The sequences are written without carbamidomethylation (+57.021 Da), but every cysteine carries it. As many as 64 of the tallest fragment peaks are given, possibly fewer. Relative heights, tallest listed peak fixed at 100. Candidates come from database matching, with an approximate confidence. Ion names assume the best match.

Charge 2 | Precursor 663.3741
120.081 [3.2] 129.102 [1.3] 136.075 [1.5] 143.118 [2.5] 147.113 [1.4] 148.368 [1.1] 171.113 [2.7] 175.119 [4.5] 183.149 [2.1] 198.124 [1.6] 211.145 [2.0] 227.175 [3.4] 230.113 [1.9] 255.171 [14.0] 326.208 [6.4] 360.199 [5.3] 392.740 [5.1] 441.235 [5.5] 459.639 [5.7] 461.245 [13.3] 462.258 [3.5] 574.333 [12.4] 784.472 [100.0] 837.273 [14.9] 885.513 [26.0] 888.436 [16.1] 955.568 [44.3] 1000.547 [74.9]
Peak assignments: 175.119 is y1 +R, 360.199 is y3 +GQ, 461.245 is y4 +T, 574.333 is y5 +L, 784.472 is y7 +PL, 392.740 is y7^2, 885.513 is y8 +T, 1000.547 is y9 +D, 255.171 is b2 +(fo)-LL, 326.208 is b3 +A, 441.235 is b4 +D, 227.175 is a2, 183.149 is int(PL-28), 211.145 is int(PL)
Candidates:
1. (fo)-LLADTPLLTGQR (90%)
Modifications: formylation on the N-terminus
Formula: C58H100N16O19
Theoretical neutral mass: 1324.7351 Da
Explained intensity: 73%
Bond coverage: 8 of 11
Taxon: Chlamydomonas reinhardtii
Measured neutral mass: 1324.734 Da
Residues the ladder does not order: L1-L2, P6-L7, G10-Q11

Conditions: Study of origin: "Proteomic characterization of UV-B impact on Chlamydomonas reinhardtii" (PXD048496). The sample under study is from Chlamydomonas reinhardtii. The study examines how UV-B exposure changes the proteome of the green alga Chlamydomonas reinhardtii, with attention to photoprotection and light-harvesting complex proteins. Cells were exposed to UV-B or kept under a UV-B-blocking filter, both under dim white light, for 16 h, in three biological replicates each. Digestion enzyme: trypsin. Note that the instrument was Q Exactive HF.